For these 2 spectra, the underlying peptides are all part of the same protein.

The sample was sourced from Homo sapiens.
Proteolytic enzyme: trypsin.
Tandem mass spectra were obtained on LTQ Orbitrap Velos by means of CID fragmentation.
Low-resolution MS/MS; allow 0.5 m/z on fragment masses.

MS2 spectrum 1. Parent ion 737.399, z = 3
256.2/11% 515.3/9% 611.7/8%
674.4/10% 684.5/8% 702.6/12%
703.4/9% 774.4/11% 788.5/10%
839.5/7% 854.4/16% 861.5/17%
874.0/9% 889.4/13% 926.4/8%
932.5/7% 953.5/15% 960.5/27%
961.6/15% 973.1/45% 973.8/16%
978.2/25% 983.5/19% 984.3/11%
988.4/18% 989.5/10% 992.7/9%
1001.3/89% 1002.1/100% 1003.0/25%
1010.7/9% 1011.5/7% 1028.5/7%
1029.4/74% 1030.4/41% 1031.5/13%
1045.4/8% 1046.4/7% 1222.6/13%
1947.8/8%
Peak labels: 256.2 -> y2 | 515.3 -> y9(2+) or b6-H2O | 611.7 -> y11(2+) | 839.5 -> y16(2+) | 861.5 -> y7 | 889.4 -> b10 | 932.5 -> y8 | 973.1 -> y19(2+) | 978.2 -> b20(2+) | 988.4 -> b11 | 989.5 -> b11 iso1 | 992.7 -> y20-H2O(2+) | 1001.3 -> y20(2+) | 1028.5 -> b21(2+) | 1029.4 -> y9 | 1030.4 -> y9 iso1 | 1045.4 -> b12 | 1222.6 -> y11
Proposed sequence: AHGPGLEGGLVGK[+8.0142]PAEFTIDTK[+8.0142]
Estimated probability: 0.99

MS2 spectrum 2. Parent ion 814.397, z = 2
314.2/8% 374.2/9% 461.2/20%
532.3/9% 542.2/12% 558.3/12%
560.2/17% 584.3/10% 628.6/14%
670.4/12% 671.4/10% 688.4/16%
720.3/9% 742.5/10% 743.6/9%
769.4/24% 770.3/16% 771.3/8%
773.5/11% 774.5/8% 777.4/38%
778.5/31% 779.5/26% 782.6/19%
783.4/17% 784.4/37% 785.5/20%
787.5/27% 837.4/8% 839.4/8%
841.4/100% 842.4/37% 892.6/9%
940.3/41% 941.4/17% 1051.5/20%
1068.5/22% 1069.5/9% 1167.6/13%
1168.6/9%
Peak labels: 314.2 -> b3-H2O | 461.2 -> b4 | 532.3 -> a5 | 542.2 -> b5-H2O | 558.3 -> y5 | 560.2 -> b5 | 584.3 -> y11(2+) | 670.4 -> b6-H2O or y6-NH3 | 688.4 -> b6 | 769.4 -> b7-H2O | 784.4 -> y7 | 785.5 -> y7 iso1 | 787.5 -> b7 | 841.4 -> y8 | 842.4 -> y8 iso1 | 940.3 -> y9 | 1051.5 -> y10-NH3 | 1068.5 -> y10 | 1069.5 -> y10 iso1 | 1167.6 -> y11 | 1168.6 -> y11 iso1
Proposed sequence: SPFEVQVGPEAGM[+15.9949]QK[+8.0142]
Estimated probability: 0.99

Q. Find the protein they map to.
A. Filamin-B (FLNB, O75369).